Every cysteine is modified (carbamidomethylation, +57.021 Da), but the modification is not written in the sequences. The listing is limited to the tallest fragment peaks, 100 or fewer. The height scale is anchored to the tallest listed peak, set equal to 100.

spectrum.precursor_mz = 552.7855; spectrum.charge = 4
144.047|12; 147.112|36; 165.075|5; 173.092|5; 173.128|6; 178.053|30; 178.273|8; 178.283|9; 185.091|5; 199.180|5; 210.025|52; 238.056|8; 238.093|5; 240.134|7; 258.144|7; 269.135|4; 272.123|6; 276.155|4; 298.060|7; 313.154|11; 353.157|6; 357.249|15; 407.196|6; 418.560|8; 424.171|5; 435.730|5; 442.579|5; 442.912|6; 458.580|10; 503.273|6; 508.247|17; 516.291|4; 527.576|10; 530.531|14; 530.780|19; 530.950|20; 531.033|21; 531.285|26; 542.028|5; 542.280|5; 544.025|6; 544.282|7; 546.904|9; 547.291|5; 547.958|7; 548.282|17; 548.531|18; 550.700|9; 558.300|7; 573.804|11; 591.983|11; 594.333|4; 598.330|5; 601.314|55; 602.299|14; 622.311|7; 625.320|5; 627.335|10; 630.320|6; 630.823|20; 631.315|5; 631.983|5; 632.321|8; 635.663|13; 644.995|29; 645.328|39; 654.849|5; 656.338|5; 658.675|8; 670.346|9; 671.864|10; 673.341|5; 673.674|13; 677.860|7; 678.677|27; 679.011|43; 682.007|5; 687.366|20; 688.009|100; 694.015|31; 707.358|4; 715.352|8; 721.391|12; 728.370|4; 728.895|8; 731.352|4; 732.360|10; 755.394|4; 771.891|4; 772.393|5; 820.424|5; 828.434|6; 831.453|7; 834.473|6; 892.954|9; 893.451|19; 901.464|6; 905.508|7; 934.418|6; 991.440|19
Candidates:
  ATQRQERFADRSLLEMEK 0.90
Error: +0.5 ppm; Explained intensity: 32%; Protein match: Protein phosphatase 1 regulatory subunit 12A (PPP1R12A, O14974); Location: 967-984; Organism: Homo sapiens; Neutral mass: 2207.113 Da; Order not fixed by the main ion series: A1-T2, Q3-R7, F8-D10, R11-L14
Labelled peaks: y1 at 147.112, b2 at 173.092, y2-H2O at 258.144, y2 at 276.155, y3 at 407.196, b7^2+ at 435.730, y8^2+ at 503.273, prec-H2O^4+ at 548.282, prec-NH3^4+ at 548.531, b14^3+ at 558.300, b15^3+ at 601.314, b10^2+ at 602.299, y5-H2O at 631.315, b16^3+ at 644.995, b16^3+ iso1 at 645.328, b17^3+ at 688.009, b12-NH3^2+ at 715.352, b13-NH3^2+ at 771.891, b13-NH3^2+ iso1 at 772.393, b14-NH3^2+ at 828.434, b15-NH3^2+ at 892.954, b15^2+ at 901.464

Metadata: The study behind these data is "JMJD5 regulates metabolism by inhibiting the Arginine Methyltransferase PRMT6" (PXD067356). Organisms in this study: Homo sapiens and Mus musculus. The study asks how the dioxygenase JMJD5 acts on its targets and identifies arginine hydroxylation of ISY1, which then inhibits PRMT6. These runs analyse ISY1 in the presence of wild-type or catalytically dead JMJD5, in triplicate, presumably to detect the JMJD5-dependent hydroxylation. Conditions of this sample: genotype: JMJD5 wild type. Protein digestion was performed with trypsin. The spectra come from Orbitrap Fusion Lumos, and fragmentation was by HCD.